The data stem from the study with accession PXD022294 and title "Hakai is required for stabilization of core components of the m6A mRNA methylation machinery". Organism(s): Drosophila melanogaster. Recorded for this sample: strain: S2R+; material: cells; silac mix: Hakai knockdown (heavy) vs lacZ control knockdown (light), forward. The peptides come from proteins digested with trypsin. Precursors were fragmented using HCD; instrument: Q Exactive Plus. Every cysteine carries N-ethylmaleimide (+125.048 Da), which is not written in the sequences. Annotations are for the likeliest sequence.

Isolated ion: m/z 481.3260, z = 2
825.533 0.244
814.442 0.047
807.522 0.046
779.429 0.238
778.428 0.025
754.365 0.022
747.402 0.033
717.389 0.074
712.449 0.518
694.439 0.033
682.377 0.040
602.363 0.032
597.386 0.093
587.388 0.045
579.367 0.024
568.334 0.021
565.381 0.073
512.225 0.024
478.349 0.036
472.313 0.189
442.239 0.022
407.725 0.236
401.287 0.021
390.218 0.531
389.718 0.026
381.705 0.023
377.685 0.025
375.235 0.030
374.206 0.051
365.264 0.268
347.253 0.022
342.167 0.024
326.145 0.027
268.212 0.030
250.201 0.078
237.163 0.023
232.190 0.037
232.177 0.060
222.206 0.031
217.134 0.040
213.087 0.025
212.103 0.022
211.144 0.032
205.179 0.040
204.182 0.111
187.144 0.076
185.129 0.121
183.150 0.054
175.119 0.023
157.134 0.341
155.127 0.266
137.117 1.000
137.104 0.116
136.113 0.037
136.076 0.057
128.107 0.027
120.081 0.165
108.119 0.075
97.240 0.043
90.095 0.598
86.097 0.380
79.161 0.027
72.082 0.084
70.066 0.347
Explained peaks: 70.066 = P immonium; 86.097 = L/I immonium; 120.081 = F immonium; 137.117 = y1-H2O+; 155.127 = y1+; 222.206 = a2+; 232.190 = b2-H2O+; 250.201 = b2+; 268.212 = y2+; 347.253 = y3-H2O+; 365.264 = y3+; 478.349 = y4+; 565.381 = y5+; 597.386 = b5+; 694.439 = b6+; 712.449 = y6+; 807.522 = b7+; 825.533 = y7+
Best candidate: K[Label:13C(6)15N(2)]IFSLPIK[Label:13C(6)15N(2)]
Match confidence: 99%
Not ruled out: none close
Formula: C35[13C]12H80N6[15N]4O10; Precursor mass error: +3.3 ppm; Share of listed intensity explained: 49%; Bond coverage: 7 of 7; Residues whose order the peaks leave open: none